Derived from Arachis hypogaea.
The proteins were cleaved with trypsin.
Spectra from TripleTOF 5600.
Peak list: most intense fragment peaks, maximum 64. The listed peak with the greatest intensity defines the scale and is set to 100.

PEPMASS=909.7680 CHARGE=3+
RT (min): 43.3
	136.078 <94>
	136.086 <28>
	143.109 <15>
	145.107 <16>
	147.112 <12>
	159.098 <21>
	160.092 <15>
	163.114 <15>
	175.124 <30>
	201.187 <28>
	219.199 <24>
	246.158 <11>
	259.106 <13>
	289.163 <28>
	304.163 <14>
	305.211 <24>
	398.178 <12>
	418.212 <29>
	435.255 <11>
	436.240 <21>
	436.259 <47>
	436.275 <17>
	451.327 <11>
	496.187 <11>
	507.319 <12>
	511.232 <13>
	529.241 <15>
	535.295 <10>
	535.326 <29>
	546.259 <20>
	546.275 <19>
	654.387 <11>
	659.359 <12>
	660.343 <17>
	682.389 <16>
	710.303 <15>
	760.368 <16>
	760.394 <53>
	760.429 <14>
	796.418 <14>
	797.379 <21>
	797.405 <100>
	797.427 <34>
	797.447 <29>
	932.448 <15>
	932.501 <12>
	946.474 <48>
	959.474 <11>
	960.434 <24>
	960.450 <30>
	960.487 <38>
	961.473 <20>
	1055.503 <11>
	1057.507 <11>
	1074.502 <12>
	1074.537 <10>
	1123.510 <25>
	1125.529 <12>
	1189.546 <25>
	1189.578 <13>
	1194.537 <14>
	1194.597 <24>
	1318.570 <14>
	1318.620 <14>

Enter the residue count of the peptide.
Residues: 20.

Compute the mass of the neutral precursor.
The calculation (m/z − 1.00728) × 3 returns 2726.282 Da.

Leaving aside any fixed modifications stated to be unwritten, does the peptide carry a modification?
Yes, namely an iTRAQ 8-plex tag on the N-terminus.

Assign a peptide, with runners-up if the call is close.
  [iTRAQ8plex]-MVFDYYASGAEDQWTLQENR - confident

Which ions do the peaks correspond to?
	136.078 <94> Y immonium
	136.086 <28> ?
	143.109 <15> ?
	145.107 <16> ?
	147.112 <12> ?
	159.098 <21> ?
	160.092 <15> ?
	163.114 <15> ?
	175.124 <30> y1
	201.187 <28> ?
	219.199 <24> ?
	246.158 <11> ?
	259.106 <13> ?
	289.163 <28> y2
	304.163 <14> ?
	305.211 <24> ?
	398.178 <12> ?
	418.212 <29> y3
	435.255 <11> ?
	436.240 <21> ?
	436.259 <47> b1
	436.275 <17> ?
	451.327 <11> ?
	496.187 <11> ?
	507.319 <12> a2
	511.232 <13> ?
	529.241 <15> y4-17
	535.295 <10> ?
	535.326 <29> b2
	546.259 <20> y4
	546.275 <19> ?
	654.387 <11> a3
	659.359 <12> y5
	660.343 <17> ?
	682.389 <16> b3
	710.303 <15> ?
	760.368 <16> ?
	760.394 <53> y6
	760.429 <14> ?
	796.418 <14> ?
	797.379 <21> ?
	797.405 <100> ?
	797.427 <34> b4
	797.447 <29> ?
	932.448 <15> ?
	932.501 <12> ?
	946.474 <48> y7
	959.474 <11> ?
	960.434 <24> ?
	960.450 <30> ?
	960.487 <38> b5
	961.473 <20> ?
	1055.503 <11> ?
	1057.507 <11> y8-17
	1074.502 <12> ?
	1074.537 <10> y8
	1123.510 <25> ?
	1125.529 <12> ?
	1189.546 <25> y9
	1189.578 <13> ?
	1194.537 <14> ?
	1194.597 <24> b7
	1318.570 <14> ?
	1318.620 <14> y10

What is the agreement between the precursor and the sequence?
Calculated m/z 909.7603 implies an error of +8.5 ppm.

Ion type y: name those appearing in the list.
y1, y2, y3, y4, y5, y6, y7, y8, y9 and y10.

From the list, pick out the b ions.
b1, b2, b3, b4, b5 and b7.

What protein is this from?
(S)-2-hydroxy-acid oxidase (Ahy_A07g036955, A0A445CHH2), residues 20 to 39; number of other genes with the same peptide: 1.